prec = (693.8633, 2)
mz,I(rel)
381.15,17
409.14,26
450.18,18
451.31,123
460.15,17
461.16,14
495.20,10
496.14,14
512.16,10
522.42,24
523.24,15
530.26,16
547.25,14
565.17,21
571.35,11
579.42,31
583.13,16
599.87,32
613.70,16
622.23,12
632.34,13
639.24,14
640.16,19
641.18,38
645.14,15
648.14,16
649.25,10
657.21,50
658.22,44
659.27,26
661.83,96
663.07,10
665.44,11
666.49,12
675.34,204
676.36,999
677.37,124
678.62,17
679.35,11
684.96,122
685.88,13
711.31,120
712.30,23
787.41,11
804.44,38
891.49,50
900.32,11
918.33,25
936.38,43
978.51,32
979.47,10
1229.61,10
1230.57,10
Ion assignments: [(451.31, "y1 +K(tmtpro)"), (522.42, "y2 +A"), (579.42, "y3 +G"), (676.36, "y4 +P"), (804.44, "y5 +Q"), (891.49, "y6 +S"), (978.51, "y7 +S"), (599.87, "y9++ +GY"), (409.14, "b4"), (711.31, "b7 +SSQ"), (936.38, "b10 +PGA"), (565.17, "b6-H2O"), (918.33, "b10-H2O"), (684.96, "p-H2O++"), (677.37, "y4 13C"), (712.30, "b7 13C"), (979.47, "y7 13C")]
Best match: STGYSSQPGAK(tmtpro) (confidence 99%)
Modified residues: a TMTpro tag on K11
Molecular formula: C53[13C]7H96N14[15N]2O21
Precursor error: +0.6 ppm
Share of listed intensity explained: 68%
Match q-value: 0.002
Source protein: WASH complex subunit 5 (WASHC5, Q12768)
Position in protein: 192-202
Protein's organism: Homo sapiens
Measured neutral mass: 1385.712 Da

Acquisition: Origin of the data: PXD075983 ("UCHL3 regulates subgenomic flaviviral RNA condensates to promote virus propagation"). organism=Homo sapiens. The study asks which host proteins associate with Zika virus subgenomic flaviviral RNA (sfRNA) during infection. HEK293 cells expressing a BoxB-tagged sfRNA or a control RNA motif together with the BASU biotin ligase were infected with Zika virus or mock-infected, and biotinylated proteins were captured on streptavidin and quantified by isobaric-labelled LC-MS/MS. Experimental condition: strain: HEK293; material: streptavidin pulldown of cell lysate; extract: biotinylated proteins (BASU proximity labelling, streptavidin enrichment); mixed conditions: ZIKV sfRNA-BoxB or control RNA motif, Zika virus or mock infection. Proteins were proteolysed with trypsin. Spectra were recorded on Q Exactive HF using CID fragmentation. Fragments were measured at unit resolution, so match them within 0.5 m/z.